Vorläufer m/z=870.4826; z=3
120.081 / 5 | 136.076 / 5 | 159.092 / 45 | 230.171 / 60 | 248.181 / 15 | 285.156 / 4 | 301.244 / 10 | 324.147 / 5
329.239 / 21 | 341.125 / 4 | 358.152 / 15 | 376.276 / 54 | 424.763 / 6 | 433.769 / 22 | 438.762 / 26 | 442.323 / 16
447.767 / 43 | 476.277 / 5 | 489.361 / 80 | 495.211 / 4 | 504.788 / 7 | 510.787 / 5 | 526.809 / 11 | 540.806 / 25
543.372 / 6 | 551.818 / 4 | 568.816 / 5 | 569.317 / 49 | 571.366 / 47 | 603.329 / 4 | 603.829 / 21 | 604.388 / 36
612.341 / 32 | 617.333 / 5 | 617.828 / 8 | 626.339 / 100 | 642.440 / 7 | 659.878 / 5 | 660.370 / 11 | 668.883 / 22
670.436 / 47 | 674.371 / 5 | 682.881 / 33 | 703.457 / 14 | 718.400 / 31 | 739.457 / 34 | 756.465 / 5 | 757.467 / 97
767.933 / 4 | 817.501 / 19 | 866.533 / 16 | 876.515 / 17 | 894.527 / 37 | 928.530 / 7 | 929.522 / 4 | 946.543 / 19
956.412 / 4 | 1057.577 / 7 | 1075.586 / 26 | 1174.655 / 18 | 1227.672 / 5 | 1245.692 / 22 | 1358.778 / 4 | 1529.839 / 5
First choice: [TMT6plex]-VIEVSHWGNIAVEENVDLK[TMT6plex] - 0.99
PTMs: a TMT 6/10/11-plex tag on the N-terminus and a TMT 6/10/11-plex tag on K19
Formula: C112[13C]8H191N27[15N]2O35
Calculated mass: 2608.4266 Da
Precursor error: -0.3 ppm
Matched intensity: 85%
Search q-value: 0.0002
Species: Homo sapiens
Stretches of unproven order: none
Assigned peaks:
120.081 / 5 [?] | 136.076 / 5 [?] | 159.092 / 45 [imm(W)] | 230.171 / 60 [tag ion] | 248.181 / 15 [?] | 285.156 / 4 [int(GNI)] | 301.244 / 10 [a1] | 324.147 / 5 [int(HW)]
329.239 / 21 [b1] | 341.125 / 4 [?] | 358.152 / 15 [int(WGN)] | 376.276 / 54 [y1] | 424.763 / 6 [?] | 433.769 / 22 [?] | 438.762 / 26 [b6-H2O++] | 442.323 / 16 [b2]
447.767 / 43 [b6++] | 476.277 / 5 [?] | 489.361 / 80 [y2] | 495.211 / 4 [int(HWGN)] | 504.788 / 7 [?] | 510.787 / 5 [?] | 526.809 / 11 [?] | 540.806 / 25 [b7++]
543.372 / 6 [a3] | 551.818 / 4 [?] | 568.816 / 5 [?] | 569.317 / 49 [b8++] | 571.366 / 47 [b3] | 603.329 / 4 [?] | 603.829 / 21 [?] | 604.388 / 36 [y3]
612.341 / 32 [?] | 617.333 / 5 [b9-H2O++] | 617.828 / 8 [b9-NH3++] | 626.339 / 100 [b9++] | 642.440 / 7 [a4] | 659.878 / 5 [?] | 660.370 / 11 [?] | 668.883 / 22 [?]
670.436 / 47 [b4] | 674.371 / 5 [b10-NH3++] | 682.881 / 33 [b10++] | 703.457 / 14 [y4] | 718.400 / 31 [b11++] | 739.457 / 34 [b5-H2O] | 756.465 / 5 [?] | 757.467 / 97 [b5]
767.933 / 4 [b12++] | 817.501 / 19 [y5] | 866.533 / 16 [a6] | 876.515 / 17 [b6-H2O] | 894.527 / 37 [b6] | 928.530 / 7 [y6-H2O] | 929.522 / 4 [y6-NH3] | 946.543 / 19 [y6]
956.412 / 4 [?] | 1057.577 / 7 [y7-H2O] | 1075.586 / 26 [y7] | 1174.655 / 18 [y8] | 1227.672 / 5 [y9-H2O] | 1245.692 / 22 [y9] | 1358.778 / 4 [y10] | 1529.839 / 5 [y12]

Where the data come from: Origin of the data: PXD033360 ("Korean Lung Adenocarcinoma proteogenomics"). Organism: Homo sapiens. Recorded for this sample: material: lung tissue; clinical group: never-smoker lung adenocarcinoma without EGFR or ALK alteration; extract: tryptic peptides, high-pH reversed-phase fraction, global proteome; fraction: 16. Cleavage enzyme: trypsin. Instrument: Q Exactive, HCD.